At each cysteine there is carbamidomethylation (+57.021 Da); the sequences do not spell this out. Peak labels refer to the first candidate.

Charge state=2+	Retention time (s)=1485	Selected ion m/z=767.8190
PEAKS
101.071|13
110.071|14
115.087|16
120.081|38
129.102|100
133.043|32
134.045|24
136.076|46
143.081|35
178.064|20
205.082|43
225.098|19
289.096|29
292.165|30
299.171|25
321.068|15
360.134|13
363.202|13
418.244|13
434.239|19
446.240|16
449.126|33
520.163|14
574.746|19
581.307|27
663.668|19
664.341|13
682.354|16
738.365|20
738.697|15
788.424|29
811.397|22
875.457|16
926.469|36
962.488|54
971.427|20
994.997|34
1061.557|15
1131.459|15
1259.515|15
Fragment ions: 136.076 (imm. Y) | 205.082 (y2) | 120.081 (imm. F) | 449.126 (int CCQ) | 133.043 (imm. C(cam)) | 292.165 (b2) | 581.307 (b5) | 134.045 (y1) | 811.397 (b7) | 971.427 (b8) | 434.239 (b4) | 682.354 (b6) | 1259.515 (b10) | 1131.459 (b9) | 520.163 (int CCQA) | 363.202 (b3) | 360.134 (int CQA) | 664.341 (b6-H2O) | 101.071 (imm. Q) | 418.244 (int KAAF)
Likeliest peptide: YKAAFTECCQAAD
Confidence: firm, 99%
Also possible: n/a
Modified residues: only the fixed ones
Elemental formula: C64H95N17O23S2
Backbone bonds with an ion: 11 of 12
From protein: Albumin (ALB, P02768)
Location: 185-197

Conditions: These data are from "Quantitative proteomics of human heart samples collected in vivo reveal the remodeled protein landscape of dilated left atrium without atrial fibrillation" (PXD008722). Organism: Homo sapiens. The sample: material: right atrium biopsy; clinical group: mitral valve regurgitation; fraction: 1. The peptides come from proteins digested with trypsin. The instrument in this experiment was Q Exactive; ions were fragmented by HCD.